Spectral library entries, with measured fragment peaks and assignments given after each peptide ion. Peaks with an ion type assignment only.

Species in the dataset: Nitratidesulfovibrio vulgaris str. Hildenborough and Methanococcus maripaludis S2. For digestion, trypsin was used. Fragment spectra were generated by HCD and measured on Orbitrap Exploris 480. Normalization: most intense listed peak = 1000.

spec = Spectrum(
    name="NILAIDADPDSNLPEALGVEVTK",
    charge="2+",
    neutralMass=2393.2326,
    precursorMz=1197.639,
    MZ=[129.1024, 147.1129, 171.1135, 185.1285, 200.1397, 228.1350, 229.1178, 248.1611, 300.1555, 313.2250, 341.2192, 347.2279, 412.2566, 476.2752, 525.3428, 527.2487, 632.3682, 640.3626, 745.4580, 784.9108, 785.4135, 816.4897, 826.4373, 1042.5830, 1125.5515, 1188.6138, 1269.7114, 1352.6731, 1353.6727, 1568.8235, 1683.8551, 1869.9103],
    RelativeIntensity=[233, 78, 68, 95, 480, 588, 71, 127, 84, 70, 748, 94, 1000, 220, 200, 90, 396, 102, 136, 70, 82, 145, 174, 922, 82, 81, 80, 82, 86, 655, 122, 137],
    annotation=["y1-H2O", "y1", "LG internal", "LA internal", "a2", "b2", "ID internal", "y2", "AID internal", "a3", "b3", "y3", "b4", "y4", "b5", "PDSNL internal", "y6", "b6", "y7", "y15²⁺", "y15²⁺+i", "y8", "b8", "y10", "b11", "p-H2O²⁺", "y12", "b13", "b13+i", "y15", "y16", "y18"]
)
Confidence: strong, 90%

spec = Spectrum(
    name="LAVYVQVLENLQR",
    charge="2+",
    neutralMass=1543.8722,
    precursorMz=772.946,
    MZ=[101.0714, 136.0761, 157.1342, 175.1195, 185.1292, 200.1398, 228.1352, 235.1449, 263.1400, 284.1982, 303.1780, 334.1777, 391.1996, 416.2620, 419.2679, 433.2477, 447.2627, 490.2683, 491.2804, 513.2780, 530.3083, 546.3311, 659.3502, 674.3932, 755.4147, 871.5033, 981.5547, 982.5379, 999.5627, 1098.6311, 1244.6671, 1261.6948, 1360.7622],
    RelativeIntensity=[61, 185, 120, 120, 391, 62, 91, 174, 170, 383, 84, 82, 83, 50, 138, 64, 224, 46, 56, 52, 185, 61, 312, 80, 46, 533, 73, 179, 1000, 584, 44, 450, 80],
    annotation=["imm(Q)", "imm(Y)", "a2", "y1", "b2", "VQ-CO internal", "VQ internal", "VY-CO internal", "VY internal", "b3", "y2", "AVY internal", "YVQ internal", "y3", "a4", "AVYV internal", "b4", "VYVQ internal", "y8-H2O²⁺", "y4-NH3", "y4", "b5", "y5", "b6", "y6-NH3", "y7", "y8-H2O", "y8-NH3", "y8", "y9", "y10-NH3", "y10", "y11"]
)
Confidence: very strong, 99%

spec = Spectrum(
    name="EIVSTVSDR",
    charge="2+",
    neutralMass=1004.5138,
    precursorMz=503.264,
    MZ=[159.1134, 175.1192, 187.1089, 215.1395, 225.1241, 243.1348, 280.1458, 290.1458, 324.1935, 342.2030, 360.1531, 377.1787, 411.2253, 476.2477, 577.2949, 646.3203, 664.3278, 745.3896, 763.3966],
    RelativeIntensity=[32, 138, 53, 697, 69, 231, 48, 23, 86, 21, 30, 159, 26, 280, 314, 42, 1000, 46, 767],
    annotation=["VS-CO internal", "y1", "VS internal", "a2", "b2-H2O", "b2", "y5-H2O²⁺", "y2", "b3-H2O", "b3", "y3-NH3", "y3", "b4-H2O", "y4", "y5", "y6-H2O", "y6", "y7-H2O", "y7"]
)
Confidence: very strong, 99%

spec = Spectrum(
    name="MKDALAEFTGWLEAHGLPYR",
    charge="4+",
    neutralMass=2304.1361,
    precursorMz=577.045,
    MZ=[102.0555, 104.0531, 110.0720, 120.0813, 157.1346, 159.0772, 159.0928, 175.1197, 185.1293, 187.0721, 201.0879, 216.1146, 221.1305, 231.1148, 244.1079, 249.1247, 260.1447, 300.1594, 345.1573, 357.1929, 371.1939, 371.7050, 380.1900, 407.2261, 418.2097, 435.2376, 446.2095, 462.7393, 471.7448, 528.2880, 548.3214, 559.2946, 605.3427, 612.8162, 621.3279, 630.3307, 649.8384, 691.3578, 700.3638, 731.3781, 742.4027, 759.3766, 764.8926, 773.8950, 774.3981, 813.4386, 829.4150, 906.4431, 942.4846, 1055.5680],
    RelativeIntensity=[193, 140, 85, 1000, 75, 69, 291, 134, 61, 60, 115, 82, 74, 82, 231, 112, 52, 93, 127, 76, 80, 176, 53, 128, 81, 411, 83, 97, 172, 531, 97, 178, 599, 66, 353, 204, 967, 66, 623, 57, 431, 418, 112, 115, 192, 387, 78, 106, 459, 245],
    annotation=["imm(E)", "imm(M)", "imm(H)", "imm(F)", "AL-CO internal", "TG internal", "imm(W)", "y1", "AL internal", "DA internal", "AE internal", "GW-CO internal", "FT-CO internal", "FT-H2O internal", "GW internal", "FT internal", "b2", "DAL internal", "TGW internal", "GWL internal", "DALA internal", "y6²⁺", "b7²⁺", "y7²⁺", "y3-NH3", "y3", "b4", "y8-H2O²⁺", "y8²⁺", "y9²⁺", "y4", "b5", "y5", "y10-NH3²⁺", "y10²⁺", "b6", "y11²⁺", "y12-H2O²⁺", "y12²⁺", "a7", "y6", "b7", "y13-H2O²⁺", "y13²⁺", "y13²⁺+i", "y7", "y14-H2O²⁺", "b8", "y8", "y9"]
)
Confidence: very strong, 99%